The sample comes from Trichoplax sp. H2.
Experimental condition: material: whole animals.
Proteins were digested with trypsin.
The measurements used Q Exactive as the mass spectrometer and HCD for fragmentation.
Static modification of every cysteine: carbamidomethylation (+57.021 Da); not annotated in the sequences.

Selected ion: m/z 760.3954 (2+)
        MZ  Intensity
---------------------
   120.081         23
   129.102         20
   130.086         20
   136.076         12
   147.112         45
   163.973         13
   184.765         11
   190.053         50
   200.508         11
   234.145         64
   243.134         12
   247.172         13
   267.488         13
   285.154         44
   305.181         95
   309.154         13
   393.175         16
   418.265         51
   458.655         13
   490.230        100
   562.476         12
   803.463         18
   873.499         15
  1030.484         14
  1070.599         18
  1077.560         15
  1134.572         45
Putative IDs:
1. IGNTGGM(ox)LDNIIASK	very strong
Modifications: oxidation on M7; Calculated mass: 1518.7712 Da; Cleavages seen: 8 of 14; From protein: ATP-citrate synthase (TRIADDRAFT_22398, B3RQH9); Location: 622-636; Measured neutral mass: 1518.776 Da; Stretches of unproven order: I1-N3, G6-M7, L8-I11
Peak identities:
y1-H2O 129.10
y1-NH3 130.09
y1 147.11
y2 234.15
b3 285.15
y3 305.18
y4 418.27
y8 873.50
y10 1077.56
y11 1134.57